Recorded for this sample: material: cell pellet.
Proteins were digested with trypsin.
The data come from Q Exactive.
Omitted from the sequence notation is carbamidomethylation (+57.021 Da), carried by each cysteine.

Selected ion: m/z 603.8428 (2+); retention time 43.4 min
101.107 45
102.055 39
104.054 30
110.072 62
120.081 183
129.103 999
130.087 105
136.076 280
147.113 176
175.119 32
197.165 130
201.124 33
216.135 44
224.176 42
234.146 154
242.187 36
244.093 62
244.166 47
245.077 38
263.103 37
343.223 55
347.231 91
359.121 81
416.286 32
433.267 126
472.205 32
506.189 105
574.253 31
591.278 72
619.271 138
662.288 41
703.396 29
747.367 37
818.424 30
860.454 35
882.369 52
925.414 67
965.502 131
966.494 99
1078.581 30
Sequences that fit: {"KIFDENILSK": 0.99}
Formula: C55H91N13O17
Theoretical neutral mass: 1205.6656 Da
Precursor error: +4.5 ppm
Cleavages seen: 8 of 9
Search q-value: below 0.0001
Measured neutral mass: 1205.671 Da
Order not fixed by the main ion series: E5-N6
Fragment matches:
a1+	101.107
imm. E	102.055
imm. F	120.081
y1-H2O+	129.103
y1-NH3+	130.087
y1+	147.113
y2-H2O+	216.135
b2-H2O+	224.176
y2+	234.146
b2+	242.187
y3+	347.231
int. DEN	359.121
int. DENI	472.205
int. FDEN	506.189
y6+	703.396
b6+	747.367
y7+	818.424
b7+	860.454
y8+	965.502
y9+	1078.581